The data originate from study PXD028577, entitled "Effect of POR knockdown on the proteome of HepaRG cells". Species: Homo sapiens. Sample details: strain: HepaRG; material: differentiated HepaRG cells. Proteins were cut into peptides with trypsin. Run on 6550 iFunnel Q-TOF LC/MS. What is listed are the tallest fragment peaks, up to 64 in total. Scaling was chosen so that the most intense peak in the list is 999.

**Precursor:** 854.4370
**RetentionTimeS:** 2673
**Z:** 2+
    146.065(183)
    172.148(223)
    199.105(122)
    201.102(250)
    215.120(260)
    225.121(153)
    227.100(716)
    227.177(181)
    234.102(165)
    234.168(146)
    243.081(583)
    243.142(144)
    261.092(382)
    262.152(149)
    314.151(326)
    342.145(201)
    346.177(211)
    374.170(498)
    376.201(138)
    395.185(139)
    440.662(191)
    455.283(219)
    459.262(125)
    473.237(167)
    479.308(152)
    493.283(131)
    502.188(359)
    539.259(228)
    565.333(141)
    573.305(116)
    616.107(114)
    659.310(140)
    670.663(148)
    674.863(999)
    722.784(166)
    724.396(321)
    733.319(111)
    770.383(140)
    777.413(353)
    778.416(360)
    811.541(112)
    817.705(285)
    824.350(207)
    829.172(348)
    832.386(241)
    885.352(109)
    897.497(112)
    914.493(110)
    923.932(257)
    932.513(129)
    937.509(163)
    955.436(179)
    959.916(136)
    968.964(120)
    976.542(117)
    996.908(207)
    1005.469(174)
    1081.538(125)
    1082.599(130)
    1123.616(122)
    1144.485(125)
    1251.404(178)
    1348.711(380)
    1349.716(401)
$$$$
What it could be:
- EMVPEFVVPDLTGFK	90%
PTMs: none | Molecular formula: C80H122N16O23S | Calculated monoisotopic mass: 1706.8589 Da | Matched intensity: 33% | Cleavages seen: 6 of 14 | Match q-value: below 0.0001 | Measured neutral mass: 1706.859 Da
Peaks accounted for: [(674.86, "y12^2"), (243.08, "b2-18"), (374.17, "internal-PEF"), (1349.72, "y12 M+1"), (261.09, "b2"), (1348.71, "y12"), (777.41, "y7"), (724.40, "y13^2"), (832.39, "b7"), (342.15, "b3-18"), (473.24, "internal-VPEF"), (565.33, "y5"), (733.32, "b6")]